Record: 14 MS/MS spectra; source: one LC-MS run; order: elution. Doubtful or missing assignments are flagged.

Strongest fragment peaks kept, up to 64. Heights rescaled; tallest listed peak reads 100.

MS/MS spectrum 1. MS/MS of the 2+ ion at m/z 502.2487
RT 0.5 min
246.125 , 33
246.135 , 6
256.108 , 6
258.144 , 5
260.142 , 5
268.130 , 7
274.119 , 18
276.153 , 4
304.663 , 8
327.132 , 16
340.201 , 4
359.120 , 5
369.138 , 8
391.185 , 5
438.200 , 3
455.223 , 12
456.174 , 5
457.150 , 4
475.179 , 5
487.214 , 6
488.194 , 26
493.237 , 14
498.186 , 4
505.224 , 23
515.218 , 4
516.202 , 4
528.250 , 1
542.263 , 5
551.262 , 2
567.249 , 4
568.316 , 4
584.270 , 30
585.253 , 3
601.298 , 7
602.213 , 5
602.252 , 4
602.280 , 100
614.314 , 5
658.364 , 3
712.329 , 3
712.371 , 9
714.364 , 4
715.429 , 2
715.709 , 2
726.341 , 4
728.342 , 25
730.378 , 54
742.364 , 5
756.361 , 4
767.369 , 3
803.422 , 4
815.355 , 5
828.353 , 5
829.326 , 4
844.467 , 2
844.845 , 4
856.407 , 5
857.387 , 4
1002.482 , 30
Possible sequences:
1) C[Carbamidomethyl]IKPNDEK | very high, 99%
PTMs: carbamidomethylation on C1 | Theoretical neutral mass: 1002.4804 Da | Matched intensity: 69%
Annotated peaks:
  276.15 y2
  391.19 y3
  505.22 y4
  602.28 y5
  730.38 y6
  274.12 b2
  728.34 b6
  857.39 b7
  258.14 y2-H2O
  487.21 y4-H2O
  488.19 y4-NH3
  584.27 y5-H2O
  585.25 y5-NH3
  712.37 y6-H2O
  256.11 b2-H2O
  246.13 a2
  493.24 p-H2O^2
  327.13 int. PND
  340.20 int. KPN
  359.12 int. NDE
  455.22 int. KPND
  456.17 int. PNDE

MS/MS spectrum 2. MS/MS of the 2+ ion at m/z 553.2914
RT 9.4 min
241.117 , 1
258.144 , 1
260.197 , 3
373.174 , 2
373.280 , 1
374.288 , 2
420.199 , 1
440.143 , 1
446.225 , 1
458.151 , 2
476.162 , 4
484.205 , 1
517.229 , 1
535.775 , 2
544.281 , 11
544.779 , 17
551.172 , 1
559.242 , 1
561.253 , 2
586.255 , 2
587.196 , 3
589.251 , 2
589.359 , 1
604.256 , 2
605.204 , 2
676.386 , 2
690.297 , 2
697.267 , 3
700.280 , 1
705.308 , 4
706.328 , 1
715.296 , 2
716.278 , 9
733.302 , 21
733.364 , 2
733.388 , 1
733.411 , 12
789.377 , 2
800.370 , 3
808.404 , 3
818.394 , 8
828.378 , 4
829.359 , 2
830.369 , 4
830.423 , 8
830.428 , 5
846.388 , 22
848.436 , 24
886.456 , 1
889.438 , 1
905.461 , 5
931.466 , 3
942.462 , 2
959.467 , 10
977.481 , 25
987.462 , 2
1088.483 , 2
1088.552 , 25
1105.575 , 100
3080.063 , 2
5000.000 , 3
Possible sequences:
1) KEDGSSEILK | very high, 99%
PTMs: none | Theoretical neutral mass: 1104.5663 Da | Matched intensity: 74%
Annotated peaks:
  260.20 y2
  373.28 y3
  589.36 y5
  676.39 y6
  733.41 y7
  848.44 y8
  977.48 y9
  258.14 b2
  373.17 b3
  517.23 b5
  604.26 b6
  733.30 b7
  846.39 b8
  959.47 b9
  830.43 y8-H2O
  241.12 b2-NH3
  586.26 b6-H2O
  715.30 b7-H2O
  716.28 b7-NH3
  828.38 b8-H2O
  829.36 b8-NH3
  705.31 a7
  818.39 a8
  544.28 p-H2O^2
  544.78 p-NH3^2
  1105.58 p

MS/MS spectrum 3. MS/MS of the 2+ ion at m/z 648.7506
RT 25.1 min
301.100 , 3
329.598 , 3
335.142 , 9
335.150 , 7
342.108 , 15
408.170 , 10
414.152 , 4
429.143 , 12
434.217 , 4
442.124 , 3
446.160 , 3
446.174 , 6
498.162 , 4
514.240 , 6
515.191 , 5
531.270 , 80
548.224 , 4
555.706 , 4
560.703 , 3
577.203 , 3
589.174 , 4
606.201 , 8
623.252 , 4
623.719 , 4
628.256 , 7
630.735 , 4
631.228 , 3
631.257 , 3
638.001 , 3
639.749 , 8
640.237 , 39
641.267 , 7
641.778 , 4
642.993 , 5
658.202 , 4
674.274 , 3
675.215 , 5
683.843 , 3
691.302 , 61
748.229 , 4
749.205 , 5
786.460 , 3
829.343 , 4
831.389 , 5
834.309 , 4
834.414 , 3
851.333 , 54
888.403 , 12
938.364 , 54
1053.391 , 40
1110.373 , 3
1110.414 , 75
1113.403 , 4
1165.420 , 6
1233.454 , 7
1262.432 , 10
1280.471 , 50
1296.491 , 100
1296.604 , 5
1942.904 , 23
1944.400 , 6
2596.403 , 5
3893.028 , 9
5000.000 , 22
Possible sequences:
1) WGDSC[Carbamidomethyl]C[Carbamidomethyl]PVC[Carbamidomethyl]R | very high, 99%
PTMs: carbamidomethylation on C5, carbamidomethylation on C6 and carbamidomethylation on C9 | Theoretical neutral mass: 1295.4845 Da | Matched intensity: 62%
Annotated peaks:
  335.15 y2
  434.22 y3
  531.27 y4
  691.30 y5
  851.33 y6
  938.36 y7
  1053.39 y8
  1110.41 y9
  555.71 y9^2
  606.20 b5
  514.24 y4-NH3
  674.27 y5-NH3
  834.31 y6-NH3
  639.75 p-H2O^2
  640.24 p-NH3^2
  1296.49 p

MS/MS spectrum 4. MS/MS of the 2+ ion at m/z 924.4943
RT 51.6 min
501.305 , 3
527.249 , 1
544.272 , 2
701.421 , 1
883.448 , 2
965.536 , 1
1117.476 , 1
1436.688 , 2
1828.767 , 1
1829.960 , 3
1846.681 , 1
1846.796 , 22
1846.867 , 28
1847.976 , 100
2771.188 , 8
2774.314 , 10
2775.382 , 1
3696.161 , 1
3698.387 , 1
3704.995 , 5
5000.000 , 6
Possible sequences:
1) KVDNSPEITYSLPSGLK | high, 90%
PTMs: none | Theoretical neutral mass: 1846.9676 Da | Matched intensity: 54% | Protein: Uncharacterized protein (EDS130_LOCUS32136, A0A815FKJ4) | Protein positions: 498-514
Annotated peaks:
  501.31 y5
  701.42 y7
  965.54 y9
  544.27 b5
  883.45 b8
  527.25 b5-NH3
  1847.98 p

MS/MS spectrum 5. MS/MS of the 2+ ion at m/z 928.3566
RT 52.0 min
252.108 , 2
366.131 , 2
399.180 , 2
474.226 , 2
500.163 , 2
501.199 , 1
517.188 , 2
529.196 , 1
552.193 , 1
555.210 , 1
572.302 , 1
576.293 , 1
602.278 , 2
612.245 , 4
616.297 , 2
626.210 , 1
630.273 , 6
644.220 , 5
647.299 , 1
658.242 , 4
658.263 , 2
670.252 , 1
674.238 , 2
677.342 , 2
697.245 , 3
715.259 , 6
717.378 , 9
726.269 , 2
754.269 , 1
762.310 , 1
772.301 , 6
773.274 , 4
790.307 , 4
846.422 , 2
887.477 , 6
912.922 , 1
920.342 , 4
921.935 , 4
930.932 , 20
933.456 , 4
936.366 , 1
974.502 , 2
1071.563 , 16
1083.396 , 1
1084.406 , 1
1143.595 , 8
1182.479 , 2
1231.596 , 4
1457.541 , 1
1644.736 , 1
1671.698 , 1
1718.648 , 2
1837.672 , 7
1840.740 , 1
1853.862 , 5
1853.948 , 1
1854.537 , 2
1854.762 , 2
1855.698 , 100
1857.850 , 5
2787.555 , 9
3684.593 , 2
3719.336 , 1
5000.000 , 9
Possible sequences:
1) HNFC[Carbamidomethyl]DVYFDYC[Carbamidomethyl]C[Carbamidomethyl]R | high, 90%
PTMs: carbamidomethylation on C4, carbamidomethylation on C11 and carbamidomethylation on C12 | Theoretical neutral mass: 1854.6912 Da | Matched intensity: 40%
Annotated peaks:
  658.24 y4
  773.27 y5
  920.34 y6
  1083.40 y7
  1182.48 y8
  1457.54 y10
  1718.65 y12
  252.11 b2
  399.18 b3
  674.24 b5
  936.37 b7
  1855.70 p
  1084.41 y7 isotope

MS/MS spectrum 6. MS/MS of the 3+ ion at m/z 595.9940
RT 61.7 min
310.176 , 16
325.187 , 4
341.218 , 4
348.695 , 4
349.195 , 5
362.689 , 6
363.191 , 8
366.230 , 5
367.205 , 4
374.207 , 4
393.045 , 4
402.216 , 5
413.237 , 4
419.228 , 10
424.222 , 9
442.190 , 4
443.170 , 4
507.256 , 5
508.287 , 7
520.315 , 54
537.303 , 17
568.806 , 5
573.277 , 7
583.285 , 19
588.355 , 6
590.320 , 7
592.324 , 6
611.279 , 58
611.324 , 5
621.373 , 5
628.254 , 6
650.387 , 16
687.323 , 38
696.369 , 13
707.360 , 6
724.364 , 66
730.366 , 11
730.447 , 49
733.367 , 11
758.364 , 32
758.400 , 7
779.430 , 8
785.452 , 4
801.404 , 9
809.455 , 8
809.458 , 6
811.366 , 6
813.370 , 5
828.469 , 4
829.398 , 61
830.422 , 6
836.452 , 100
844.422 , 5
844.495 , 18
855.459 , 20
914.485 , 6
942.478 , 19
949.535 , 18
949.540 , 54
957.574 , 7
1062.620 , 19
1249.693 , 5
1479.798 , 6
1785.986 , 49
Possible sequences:
1) TDKEHLIIGELLNYK | low, 50%
2) TDKEHIIIGELLNYK | low, 50%
Annotated peaks, assuming the first:
  310.18 y2
  424.22 y3
  537.30 y4
  650.39 y5
  779.43 y6
  836.45 y7
  949.54 y8
  1062.62 y9
  588.36 y10^2
  785.45 y13^2
  611.28 b5
  724.36 b6
  362.69 b6^2
  419.23 b7^2
  568.81 b10^2
  583.29 a5
  696.37 a6
  590.32 p-NH3^3
  1785.99 p
  341.22 int. LLN
  413.24 int. IIGE
  508.29 int. KEHL

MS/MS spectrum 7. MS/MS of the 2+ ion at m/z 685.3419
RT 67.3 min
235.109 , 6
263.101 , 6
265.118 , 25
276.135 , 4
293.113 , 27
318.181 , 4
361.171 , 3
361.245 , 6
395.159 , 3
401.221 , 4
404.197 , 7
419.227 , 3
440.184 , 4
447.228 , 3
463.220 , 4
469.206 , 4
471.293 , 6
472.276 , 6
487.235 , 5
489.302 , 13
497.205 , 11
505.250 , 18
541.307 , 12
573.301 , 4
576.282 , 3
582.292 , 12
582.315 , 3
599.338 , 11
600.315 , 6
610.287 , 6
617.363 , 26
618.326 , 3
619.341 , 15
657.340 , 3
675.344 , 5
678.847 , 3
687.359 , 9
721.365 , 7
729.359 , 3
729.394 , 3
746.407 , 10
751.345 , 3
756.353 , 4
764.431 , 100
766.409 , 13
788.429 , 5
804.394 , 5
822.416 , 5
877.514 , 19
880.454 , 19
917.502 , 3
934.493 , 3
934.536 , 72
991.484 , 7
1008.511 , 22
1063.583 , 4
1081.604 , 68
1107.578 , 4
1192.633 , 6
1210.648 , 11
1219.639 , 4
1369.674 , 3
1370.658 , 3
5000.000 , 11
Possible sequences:
1) DFVQNFITTER | high, 90%
PTMs: none | Theoretical neutral mass: 1368.6674 Da | Matched intensity: 14%
Annotated peaks:
  619.34 y5
  766.41 y6
  880.45 y7
  1008.51 y8
  1107.58 y9
  263.10 b2
  751.35 b6
  991.48 y8-NH3
  235.11 a2
  1369.67 p

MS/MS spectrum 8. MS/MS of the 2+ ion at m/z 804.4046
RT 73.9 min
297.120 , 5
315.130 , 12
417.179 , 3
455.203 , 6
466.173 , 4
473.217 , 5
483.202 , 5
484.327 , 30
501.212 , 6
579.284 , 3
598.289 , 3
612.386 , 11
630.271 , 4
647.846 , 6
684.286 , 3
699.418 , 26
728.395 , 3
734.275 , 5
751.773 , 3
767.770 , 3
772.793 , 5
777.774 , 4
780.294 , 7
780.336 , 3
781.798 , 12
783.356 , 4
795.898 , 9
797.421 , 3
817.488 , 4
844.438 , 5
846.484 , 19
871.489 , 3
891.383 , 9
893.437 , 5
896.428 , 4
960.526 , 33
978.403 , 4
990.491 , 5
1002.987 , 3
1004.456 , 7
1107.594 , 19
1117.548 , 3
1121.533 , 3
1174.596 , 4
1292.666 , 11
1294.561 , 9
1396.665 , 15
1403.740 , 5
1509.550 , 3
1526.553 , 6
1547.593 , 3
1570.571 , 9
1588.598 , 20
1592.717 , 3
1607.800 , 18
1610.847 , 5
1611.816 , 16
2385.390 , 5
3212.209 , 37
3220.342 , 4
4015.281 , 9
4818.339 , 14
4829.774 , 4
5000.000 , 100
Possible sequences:
1) EGQWFNFSQPIVR | very high, 99%
PTMs: none | Theoretical neutral mass: 1606.7892 Da | Matched intensity: 35%
Annotated peaks:
  484.33 y4
  612.39 y5
  699.42 y6
  846.48 y7
  960.53 y8
  1107.59 y9
  315.13 b3
  501.21 b4
  1403.74 y11-H2O
  297.12 b3-H2O
  483.20 b4-H2O
  630.27 b5-H2O
  891.38 b7-H2O
  978.40 b8-H2O
  473.22 a4
  795.90 p-NH3^2
  1607.80 p

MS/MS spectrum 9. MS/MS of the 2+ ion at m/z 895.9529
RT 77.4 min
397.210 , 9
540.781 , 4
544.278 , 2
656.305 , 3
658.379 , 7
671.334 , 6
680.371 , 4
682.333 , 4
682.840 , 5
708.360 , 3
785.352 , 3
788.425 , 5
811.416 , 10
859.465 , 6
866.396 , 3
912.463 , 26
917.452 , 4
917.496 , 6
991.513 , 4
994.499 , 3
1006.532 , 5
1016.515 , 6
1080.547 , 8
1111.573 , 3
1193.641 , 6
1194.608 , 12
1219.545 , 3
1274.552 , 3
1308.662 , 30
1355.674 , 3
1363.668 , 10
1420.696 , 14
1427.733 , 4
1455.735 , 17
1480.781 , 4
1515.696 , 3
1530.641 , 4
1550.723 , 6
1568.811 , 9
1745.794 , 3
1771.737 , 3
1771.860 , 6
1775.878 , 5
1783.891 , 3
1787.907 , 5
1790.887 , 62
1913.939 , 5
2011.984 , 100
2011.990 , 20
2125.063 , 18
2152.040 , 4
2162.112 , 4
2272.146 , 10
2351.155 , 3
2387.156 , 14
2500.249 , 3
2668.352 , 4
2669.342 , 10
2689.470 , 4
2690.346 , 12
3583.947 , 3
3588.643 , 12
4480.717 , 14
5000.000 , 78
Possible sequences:
1) GAIEGPMEFAEGVATGVR | high, 90%
PTMs: none | Theoretical neutral mass: 1789.8669 Da | Matched intensity: 8%
Annotated peaks:
  788.43 y8
  859.47 y9
  1006.53 y10
  1363.67 y13
  682.33 y13^2
  1420.70 y14
  656.31 b7
  785.35 b8
  682.84 y13^2 isotope

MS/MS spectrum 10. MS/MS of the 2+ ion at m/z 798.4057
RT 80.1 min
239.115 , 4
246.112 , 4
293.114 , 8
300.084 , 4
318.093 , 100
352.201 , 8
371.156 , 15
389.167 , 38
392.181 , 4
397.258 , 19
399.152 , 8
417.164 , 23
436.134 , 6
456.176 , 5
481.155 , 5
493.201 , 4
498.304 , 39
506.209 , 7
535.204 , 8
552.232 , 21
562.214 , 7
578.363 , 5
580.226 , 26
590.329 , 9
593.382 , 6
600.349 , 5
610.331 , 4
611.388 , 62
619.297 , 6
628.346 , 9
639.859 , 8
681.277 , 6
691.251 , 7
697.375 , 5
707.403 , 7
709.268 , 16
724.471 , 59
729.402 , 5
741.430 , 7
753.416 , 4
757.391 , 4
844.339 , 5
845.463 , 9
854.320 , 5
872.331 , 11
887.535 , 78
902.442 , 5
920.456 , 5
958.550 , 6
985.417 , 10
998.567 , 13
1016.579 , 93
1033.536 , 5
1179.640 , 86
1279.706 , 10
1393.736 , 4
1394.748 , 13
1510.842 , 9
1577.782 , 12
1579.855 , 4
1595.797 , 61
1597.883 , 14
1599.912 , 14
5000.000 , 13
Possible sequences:
1) SDDVYEYILTHLK | very high, 99%
PTMs: none | Theoretical neutral mass: 1594.7879 Da | Matched intensity: 79%
Annotated peaks:
  397.26 y3
  498.30 y4
  611.39 y5
  724.47 y6
  887.54 y7
  1016.58 y8
  1179.64 y9
  590.33 y9^2
  639.86 y10^2
  1393.74 y11
  697.38 y11^2
  318.09 b3
  417.16 b4
  580.23 b5
  709.27 b6
  872.33 b7
  985.42 b8
  593.38 y5-H2O
  998.57 y8-H2O
  300.08 b3-H2O
  399.15 b4-H2O
  562.21 b5-H2O
  691.25 b6-H2O
  854.32 b7-H2O
  389.17 a4
  552.23 a5
  681.28 a6
  844.34 a7
  1595.80 p
  239.12 int. TH
  293.11 int. YE
  352.20 int. LTH
  392.18 int. VYE
  456.18 int. YEY

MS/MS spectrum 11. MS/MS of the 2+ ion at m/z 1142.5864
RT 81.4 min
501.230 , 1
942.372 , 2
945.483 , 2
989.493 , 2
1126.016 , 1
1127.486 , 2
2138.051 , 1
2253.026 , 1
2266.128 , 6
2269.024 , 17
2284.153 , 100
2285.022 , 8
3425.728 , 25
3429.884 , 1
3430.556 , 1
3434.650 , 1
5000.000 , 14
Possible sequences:
1) NPQFDFLKPAHGLFNYFTK | low, 60%
Annotated peaks:
  989.49 y8
  945.48 b16^2
  2138.05 b18
  2284.15 p

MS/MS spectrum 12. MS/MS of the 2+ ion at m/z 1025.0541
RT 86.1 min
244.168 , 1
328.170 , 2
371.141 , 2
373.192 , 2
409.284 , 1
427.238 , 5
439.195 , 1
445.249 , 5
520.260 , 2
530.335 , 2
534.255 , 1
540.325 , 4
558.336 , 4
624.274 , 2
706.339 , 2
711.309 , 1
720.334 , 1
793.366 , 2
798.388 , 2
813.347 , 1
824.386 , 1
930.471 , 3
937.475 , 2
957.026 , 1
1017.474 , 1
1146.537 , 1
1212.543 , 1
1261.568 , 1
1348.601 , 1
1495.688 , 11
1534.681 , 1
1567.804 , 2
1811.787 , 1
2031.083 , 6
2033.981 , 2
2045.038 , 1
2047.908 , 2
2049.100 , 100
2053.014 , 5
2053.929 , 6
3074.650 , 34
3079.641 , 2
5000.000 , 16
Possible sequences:
1) HSVDGQSLLNELTQLGLPK | high, 90%
PTMs: none | Theoretical neutral mass: 2048.0902 Da | Matched intensity: 43%
Annotated peaks:
  244.17 y2
  439.20 b4
  624.27 b6
  711.31 b7
  824.39 b8
  937.48 b9
  2049.10 p

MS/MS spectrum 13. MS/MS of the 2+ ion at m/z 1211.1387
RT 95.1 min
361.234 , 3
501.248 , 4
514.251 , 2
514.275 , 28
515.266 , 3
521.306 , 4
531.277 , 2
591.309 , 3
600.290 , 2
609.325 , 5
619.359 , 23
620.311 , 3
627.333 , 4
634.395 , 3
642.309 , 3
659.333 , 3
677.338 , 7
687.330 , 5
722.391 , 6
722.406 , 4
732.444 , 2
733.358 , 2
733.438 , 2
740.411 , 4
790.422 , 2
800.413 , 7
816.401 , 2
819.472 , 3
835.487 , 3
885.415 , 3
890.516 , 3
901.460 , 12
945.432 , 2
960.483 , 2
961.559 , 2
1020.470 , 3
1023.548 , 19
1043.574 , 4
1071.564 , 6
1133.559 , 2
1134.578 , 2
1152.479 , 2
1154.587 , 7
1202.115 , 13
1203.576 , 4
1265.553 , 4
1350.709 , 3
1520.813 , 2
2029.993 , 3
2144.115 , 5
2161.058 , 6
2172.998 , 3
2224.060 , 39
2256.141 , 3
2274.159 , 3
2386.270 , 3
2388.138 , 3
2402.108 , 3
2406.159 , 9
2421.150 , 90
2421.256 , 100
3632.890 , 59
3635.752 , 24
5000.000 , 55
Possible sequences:
1) GMLQAWLTGIGTGSSAASLPVTFR | high, 90%
PTMs: none | Theoretical neutral mass: 2420.2522 Da | Matched intensity: 30%
Annotated peaks:
  619.36 y5
  732.44 y6
  819.47 y7
  890.52 y8
  961.56 y9
  1350.71 y14
  1520.81 y16
  501.25 b5
  687.33 b6
  800.41 b7
  901.46 b8
  1071.56 b10
  659.33 a6
  1043.57 a10
  1202.12 p-H2O^2
  2421.26 p
Further peaks fit a co-eluting peptide: VFIMENC[Carbamidomethyl]EELMPEYLNFIK, 2+, precursor 1210.08. Ions: b5 620.31, y5 634.40, y8 1023.55, b9 1152.48, y9 1154.59, b10 1265.55, y17 2173.00

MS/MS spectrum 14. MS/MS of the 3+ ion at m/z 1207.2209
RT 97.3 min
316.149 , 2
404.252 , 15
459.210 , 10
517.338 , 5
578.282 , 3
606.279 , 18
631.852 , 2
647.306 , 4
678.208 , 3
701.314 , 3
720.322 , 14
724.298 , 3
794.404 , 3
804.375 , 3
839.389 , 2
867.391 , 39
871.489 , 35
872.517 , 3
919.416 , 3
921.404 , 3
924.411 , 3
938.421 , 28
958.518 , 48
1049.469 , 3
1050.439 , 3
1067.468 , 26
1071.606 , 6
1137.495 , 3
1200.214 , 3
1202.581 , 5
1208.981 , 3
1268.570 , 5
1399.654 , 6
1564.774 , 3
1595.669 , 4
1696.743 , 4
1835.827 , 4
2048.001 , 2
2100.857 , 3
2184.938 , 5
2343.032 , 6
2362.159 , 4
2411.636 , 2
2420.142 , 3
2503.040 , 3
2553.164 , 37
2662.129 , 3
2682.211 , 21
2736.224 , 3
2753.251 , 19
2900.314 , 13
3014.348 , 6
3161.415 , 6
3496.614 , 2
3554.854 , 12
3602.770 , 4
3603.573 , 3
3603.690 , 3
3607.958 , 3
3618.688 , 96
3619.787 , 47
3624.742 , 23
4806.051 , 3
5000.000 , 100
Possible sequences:
1) [Acetyl]-TSLDFNFAEPIASYNDSIDPSM[Oxidation]DTSPQDVGSIK | high, 90%
PTMs: acetylation on the N-terminus and oxidation on M22 | Theoretical neutral mass: 3618.6196 Da | Matched intensity: 38%
Annotated peaks:
  404.25 y4
  647.31 y12^2
  2184.94 y20
  2343.03 y22
  2553.16 y24
  2682.21 y25
  2753.25 y26
  2900.31 y27
  3014.35 y28
  3161.42 y29
  459.21 b4
  606.28 b5
  720.32 b6
  867.39 b7
  938.42 b8
  1067.47 b9
  1268.57 y24-NH3^2
  2736.22 y26-NH3
  921.40 b8-NH3
  1049.47 b9-H2O
  1050.44 b9-NH3
  578.28 a5
  839.39 a7
  316.15 int. SLD

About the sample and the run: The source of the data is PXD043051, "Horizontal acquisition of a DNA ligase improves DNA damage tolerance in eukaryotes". The analysed material came from Adineta vaga. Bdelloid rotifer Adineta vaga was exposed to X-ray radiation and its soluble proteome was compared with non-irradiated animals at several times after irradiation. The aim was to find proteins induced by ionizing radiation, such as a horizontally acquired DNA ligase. Experimental condition: material: whole animal soluble protein extract. Cleaved with trypsin. The spectra were recorded on timsTOF Pro.